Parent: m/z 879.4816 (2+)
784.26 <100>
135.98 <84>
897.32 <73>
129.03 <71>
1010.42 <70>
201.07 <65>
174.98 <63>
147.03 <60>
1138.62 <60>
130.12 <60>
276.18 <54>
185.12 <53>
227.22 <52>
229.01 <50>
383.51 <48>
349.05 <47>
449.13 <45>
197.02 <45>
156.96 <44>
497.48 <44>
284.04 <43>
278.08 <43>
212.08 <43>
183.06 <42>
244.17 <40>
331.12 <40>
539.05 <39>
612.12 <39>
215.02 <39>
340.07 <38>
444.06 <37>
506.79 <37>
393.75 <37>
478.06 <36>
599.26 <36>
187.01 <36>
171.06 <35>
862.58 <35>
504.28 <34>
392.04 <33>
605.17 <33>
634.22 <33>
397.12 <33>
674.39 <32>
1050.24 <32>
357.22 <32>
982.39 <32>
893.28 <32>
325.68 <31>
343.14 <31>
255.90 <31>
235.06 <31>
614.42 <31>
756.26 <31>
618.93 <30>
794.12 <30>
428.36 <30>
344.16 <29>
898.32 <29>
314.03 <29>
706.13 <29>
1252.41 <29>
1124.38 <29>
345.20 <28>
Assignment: RVAGAVTELIQAAEAMK
Match confidence: almost certain
Molecular formula: C75H132N22O24S | Monoisotopic mass: 1756.9506 Da | Precursor error: -1.1 ppm | Organism: Homo sapiens | Neutral mass: 1756.949 Da | Residues the ladder does not order: R1-E8
Assigned peaks: 784.26 -> b8, 897.32 -> b9, 129.03 -> a1, 1010.42 -> b10, 147.03 -> y1, 1138.62 -> b11, 349.05 -> y3, 278.08 -> y2, 478.06 -> y4, 898.32 -> b9 M+1

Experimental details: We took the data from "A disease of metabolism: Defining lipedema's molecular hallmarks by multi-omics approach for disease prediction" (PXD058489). Origin (species): Homo sapiens. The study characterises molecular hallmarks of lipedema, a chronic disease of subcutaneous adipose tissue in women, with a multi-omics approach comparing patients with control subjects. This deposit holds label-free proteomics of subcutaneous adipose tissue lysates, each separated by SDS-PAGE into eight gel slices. Sample details: run type: fraction series; material: subcutaneous adipose tissue; fraction: gel slice 1. Digestion enzyme: trypsin. Data acquired on Orbitrap Fusion Lumos. Fragment tolerance: 0.5 m/z.